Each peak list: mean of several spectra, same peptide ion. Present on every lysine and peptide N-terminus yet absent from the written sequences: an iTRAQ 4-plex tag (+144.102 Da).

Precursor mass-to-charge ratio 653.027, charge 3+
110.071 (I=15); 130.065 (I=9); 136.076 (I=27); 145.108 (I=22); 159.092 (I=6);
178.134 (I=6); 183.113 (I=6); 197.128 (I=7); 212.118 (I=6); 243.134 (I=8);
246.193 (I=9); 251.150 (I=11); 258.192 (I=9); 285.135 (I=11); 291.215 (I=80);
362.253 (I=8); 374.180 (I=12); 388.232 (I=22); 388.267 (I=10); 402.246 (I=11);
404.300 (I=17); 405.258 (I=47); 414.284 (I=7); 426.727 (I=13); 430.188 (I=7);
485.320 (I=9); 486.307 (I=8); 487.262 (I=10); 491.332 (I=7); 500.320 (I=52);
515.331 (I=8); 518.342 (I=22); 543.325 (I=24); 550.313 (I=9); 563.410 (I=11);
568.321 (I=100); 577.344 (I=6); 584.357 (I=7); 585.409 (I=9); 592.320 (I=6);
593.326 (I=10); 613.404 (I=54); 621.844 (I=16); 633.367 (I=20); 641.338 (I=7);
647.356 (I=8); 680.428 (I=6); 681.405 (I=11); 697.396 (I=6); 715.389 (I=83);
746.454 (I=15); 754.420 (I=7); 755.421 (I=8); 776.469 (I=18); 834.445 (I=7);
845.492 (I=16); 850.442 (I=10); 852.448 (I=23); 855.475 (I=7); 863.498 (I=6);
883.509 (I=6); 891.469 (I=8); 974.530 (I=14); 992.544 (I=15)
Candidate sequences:
- ILELYSELHFYNK, probability 99%
Chemical formula: C88[13C]6H141N19[15N]2O24
Share of listed intensity explained: 66%
Bonds covered: 11 of 12
Peak labels: 110.071 imm H, 136.076 imm Y, 145.108 cleaved tag, 243.134 internal LE, 251.150 internal LH, 258.192 b1, 285.135 internal HF, 291.215 y1, 388.232 y2-NH3, 405.258 y2, 426.727 y5^2, 500.320 b3, 550.313 y3-H2O, 568.321 y3, 585.409 a4, 613.404 b4, 621.844 b9^2, 647.356 p-NH3^3, 715.389 y4, 776.469 b5, 845.492 b6-H2O, 850.442 y12^2, 852.448 y5, 863.498 b6, 974.530 b7-H2O, 992.544 b7

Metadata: Sample organism: Plasmodium falciparum. Fragment ions were generated by HCD.